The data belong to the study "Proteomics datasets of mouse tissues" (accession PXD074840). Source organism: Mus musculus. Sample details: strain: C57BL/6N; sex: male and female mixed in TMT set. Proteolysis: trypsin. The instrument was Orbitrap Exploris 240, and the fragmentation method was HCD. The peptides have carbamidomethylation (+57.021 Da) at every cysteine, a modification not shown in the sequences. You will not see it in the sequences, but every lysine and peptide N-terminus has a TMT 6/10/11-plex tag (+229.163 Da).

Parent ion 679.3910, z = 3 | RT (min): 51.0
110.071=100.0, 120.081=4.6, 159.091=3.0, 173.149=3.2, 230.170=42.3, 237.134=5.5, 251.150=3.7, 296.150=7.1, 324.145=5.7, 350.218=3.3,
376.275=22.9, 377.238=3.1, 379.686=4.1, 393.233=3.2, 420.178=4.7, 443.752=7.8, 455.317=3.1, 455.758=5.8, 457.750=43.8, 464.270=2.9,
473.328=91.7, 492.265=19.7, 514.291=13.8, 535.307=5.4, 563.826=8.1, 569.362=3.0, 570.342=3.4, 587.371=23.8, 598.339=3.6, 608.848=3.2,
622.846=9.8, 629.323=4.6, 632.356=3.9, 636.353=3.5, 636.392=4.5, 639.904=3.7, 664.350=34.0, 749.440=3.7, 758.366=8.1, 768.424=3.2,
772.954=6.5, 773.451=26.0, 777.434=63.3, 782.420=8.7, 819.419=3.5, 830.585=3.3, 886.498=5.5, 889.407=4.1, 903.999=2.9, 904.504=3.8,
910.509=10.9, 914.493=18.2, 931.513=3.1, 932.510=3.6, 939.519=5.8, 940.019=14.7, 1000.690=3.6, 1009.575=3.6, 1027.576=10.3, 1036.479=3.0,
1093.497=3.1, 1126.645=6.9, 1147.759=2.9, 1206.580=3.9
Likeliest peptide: FDHEMFGLKPK (prob. 99%)
Modified residues: only the fixed ones
Elemental formula: C87[13C]12H153N18[15N]3O22S
Mass error: -1.1 ppm
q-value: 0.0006
Source protein: Flavin-containing monooxygenase 5 (Fmo5, P97872)
Protein positions: 265-275
Organism: Mus musculus
Neutral mass: 2035.151 Da
Residues whose order the peaks leave open: none
Peaks accounted for: y_1 +K 376.275, y_2 +P 473.328, y_3 +K 830.585, y_5 +GL 1000.690, y_6 +F 1147.759, y_7++ +M 639.904, y_9++ +HE 772.954, b_1 +F 377.238, b_2 +D 492.265, b_3 +H 629.323, b_4 +E 758.366, b_4++ 379.686, b_5 +M 889.407, b_6 +F 1036.479, b_7 +G 1093.497, b_8 +L 1206.580, b_9++ +K 782.420, y_2-H2O 455.317, a_2 464.270, imm(H) 110.071, imm(F) 120.081, whole tag 230.170
Likely also present: YAAELHLVHWNPK/3 at m/z 679.39, with b_3 535.307, y_3 587.371, b_4 664.350, y_4 773.451, b_5 777.434, y_5 910.509, b_6 914.493, y_6 1009.575, b_7 1027.576, b_8 1126.645